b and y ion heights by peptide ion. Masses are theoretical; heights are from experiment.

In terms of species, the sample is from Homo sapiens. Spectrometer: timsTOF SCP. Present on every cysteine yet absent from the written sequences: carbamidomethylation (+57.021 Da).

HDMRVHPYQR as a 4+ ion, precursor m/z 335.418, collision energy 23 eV
253.093 54 b2
303.178 78 y2
384.134 51 b3
466.241 100 y3
540.235 47 b4
563.294 38 y4
639.303 96 b5

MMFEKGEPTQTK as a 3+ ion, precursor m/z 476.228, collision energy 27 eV
248.160 45 y2
263.088 12 b2
287.663 30 y5 2+
376.219 20 y3
444.743 56 y8 2+
477.267 18 y4
509.264 26 y9 2+
574.320 100 y5
582.798 24 y10 2+
648.319 25 y11 2+
703.362 32 y6
760.384 31 y7
888.479 43 y8
1017.521 19 y9
1164.589 12 y10

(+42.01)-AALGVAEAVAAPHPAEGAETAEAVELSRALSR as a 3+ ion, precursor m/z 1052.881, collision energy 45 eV
298.176 97 b3
355.198 71 b4
454.266 68 b5
525.303 93 b6
654.346 84 b7
701.886 100 y13 2+
725.383 42 b8
824.451 23 b9
931.532 23 y8
1096.059 87 y21 2+
1167.096 42 y23 2+

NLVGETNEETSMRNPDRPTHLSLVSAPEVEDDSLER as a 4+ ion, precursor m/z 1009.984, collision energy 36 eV
228.134 100 b2
327.203 76 b3
417.246 60 y3
594.773 95 y10 2+
619.305 46 y5
673.807 62 y12 2+
734.332 83 y6
863.374 56 y7
962.443 23 y8
1188.538 26 y10
1346.607 33 y12

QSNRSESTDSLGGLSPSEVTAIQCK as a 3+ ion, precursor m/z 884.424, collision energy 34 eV
307.143 41 y2
435.202 100 y3
445.702 71 b8 2+
503.215 58 b9 2+
546.731 98 b10 2+
548.286 42 y4
566.787 94 y10 2+
603.273 84 b11 2+
610.303 35 y11 2+
619.323 32 y5
631.784 74 b12 2+
660.295 84 b13 2+
666.845 42 y12 2+
702.317 36 b6
716.837 66 b14 2+
720.371 80 y6
723.867 43 y14 2+
760.353 88 b15 2+
789.349 44 b7
808.879 57 b16 2+
819.439 48 y7
852.395 29 b17 2+
890.396 30 b8
948.482 18 y8
966.451 62 b19 2+
1005.423 30 b9
1016.975 52 b20 2+
1035.514 8 y9
1052.493 80 b21 2+
1092.455 33 b10
1109.035 35 b22 2+
1132.567 43 y10
1205.539 34 b11
1219.599 30 y11
1262.561 10 b12
1319.582 20 b13
1389.704 16 y13
1446.726 8 y14